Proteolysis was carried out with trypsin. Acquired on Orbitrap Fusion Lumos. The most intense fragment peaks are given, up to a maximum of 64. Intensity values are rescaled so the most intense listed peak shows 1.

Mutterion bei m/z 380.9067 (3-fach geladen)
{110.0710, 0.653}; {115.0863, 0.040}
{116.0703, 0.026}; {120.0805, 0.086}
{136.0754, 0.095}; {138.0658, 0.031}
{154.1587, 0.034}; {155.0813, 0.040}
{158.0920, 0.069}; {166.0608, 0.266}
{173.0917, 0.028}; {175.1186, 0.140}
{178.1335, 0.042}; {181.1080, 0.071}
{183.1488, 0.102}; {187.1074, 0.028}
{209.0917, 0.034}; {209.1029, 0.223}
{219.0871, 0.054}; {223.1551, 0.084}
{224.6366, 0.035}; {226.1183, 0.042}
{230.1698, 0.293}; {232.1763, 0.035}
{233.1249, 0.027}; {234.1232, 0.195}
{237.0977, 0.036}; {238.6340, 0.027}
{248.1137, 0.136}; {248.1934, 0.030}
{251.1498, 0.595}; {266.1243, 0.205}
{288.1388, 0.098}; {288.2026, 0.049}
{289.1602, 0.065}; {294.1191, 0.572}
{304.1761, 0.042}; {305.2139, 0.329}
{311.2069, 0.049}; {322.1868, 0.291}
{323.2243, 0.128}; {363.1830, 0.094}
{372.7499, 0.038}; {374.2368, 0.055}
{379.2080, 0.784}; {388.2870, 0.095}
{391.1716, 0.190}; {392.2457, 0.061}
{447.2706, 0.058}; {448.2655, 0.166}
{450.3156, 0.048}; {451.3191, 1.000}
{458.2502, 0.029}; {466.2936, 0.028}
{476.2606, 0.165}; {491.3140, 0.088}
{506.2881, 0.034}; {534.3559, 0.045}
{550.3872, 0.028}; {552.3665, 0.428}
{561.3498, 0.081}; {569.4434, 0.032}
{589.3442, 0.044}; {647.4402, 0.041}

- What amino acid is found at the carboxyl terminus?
  K, that is, lysine.

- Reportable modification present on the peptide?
  Yes; a TMTpro tag on K8.

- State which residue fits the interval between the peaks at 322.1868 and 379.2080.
  The residue mass of glycine (G) is 57.0215, which matches the gap of 57.0212.

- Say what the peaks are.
  - y1 +K(+304.21), 451.3191
- y2 +T, 552.3665
- b2 +IH, 251.1498
- b3 +A, 322.1868
- b4 +G, 379.2080
- b5 +P, 476.2606
- b5²⁺, 238.6340
- b6 +I, 589.3442
- y2-H2O, 534.3559
- y3-H2O, 647.4402
- y4-H2O²⁺, 372.7499
- b3-H2O, 304.1761
- b5-H2O, 458.2502
- a2, 223.1551
- a5, 448.2655
- a6, 561.3498
- internal-GP, 155.0813
- internal-HA-CO, 181.1080
- internal-HA, 209.1029
- internal-AGP, 226.1183
- internal-HAG, 266.1243
- immonium H, 110.0710
- intact tag, 305.2139

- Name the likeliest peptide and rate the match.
  IHAGPITK(+304.21)
Estimated probability: 0.99